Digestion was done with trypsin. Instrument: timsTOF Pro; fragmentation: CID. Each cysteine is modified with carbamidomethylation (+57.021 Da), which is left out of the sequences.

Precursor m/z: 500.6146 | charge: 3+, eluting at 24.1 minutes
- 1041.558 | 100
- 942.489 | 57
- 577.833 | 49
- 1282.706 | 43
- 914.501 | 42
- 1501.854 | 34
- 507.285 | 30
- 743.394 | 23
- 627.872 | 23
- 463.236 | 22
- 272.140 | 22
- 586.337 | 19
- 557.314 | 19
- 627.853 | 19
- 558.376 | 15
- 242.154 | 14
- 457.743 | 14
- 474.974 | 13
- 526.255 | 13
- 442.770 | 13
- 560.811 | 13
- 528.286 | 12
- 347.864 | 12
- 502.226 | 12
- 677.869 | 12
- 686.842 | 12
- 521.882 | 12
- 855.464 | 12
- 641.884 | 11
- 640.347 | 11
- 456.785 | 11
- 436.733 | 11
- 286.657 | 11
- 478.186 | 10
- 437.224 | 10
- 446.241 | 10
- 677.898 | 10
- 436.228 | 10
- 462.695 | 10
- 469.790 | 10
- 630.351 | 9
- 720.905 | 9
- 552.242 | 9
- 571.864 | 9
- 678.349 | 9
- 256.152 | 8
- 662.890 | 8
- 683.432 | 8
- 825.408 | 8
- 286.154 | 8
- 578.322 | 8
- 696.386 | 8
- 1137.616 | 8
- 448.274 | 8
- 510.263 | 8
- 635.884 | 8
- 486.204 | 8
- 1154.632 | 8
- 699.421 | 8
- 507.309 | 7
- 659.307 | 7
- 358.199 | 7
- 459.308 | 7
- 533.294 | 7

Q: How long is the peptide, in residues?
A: The peptide has 13 residues.

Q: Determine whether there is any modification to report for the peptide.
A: Negative.

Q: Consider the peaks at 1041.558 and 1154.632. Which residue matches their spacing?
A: The gap amounts to 113.074; the matching residue is leucine or isoleucine (L/I) at residue mass 113.084.

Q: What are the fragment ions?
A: {"b4^2": 272.140, "b7^2": 436.228, "b8-NH3^2": 463.236, "y5": 558.376, "b10^2": 577.833, "b6": 743.394, "b8": 942.489, "b9": 1041.558, "b10-NH3": 1137.616, "b10": 1154.632, "b11": 1282.706}

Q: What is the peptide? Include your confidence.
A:
* RRDDLSQAVLQAK (99%)

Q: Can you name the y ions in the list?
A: y5.

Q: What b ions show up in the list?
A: b4, b6, b7, b8, b9, b10 and b11.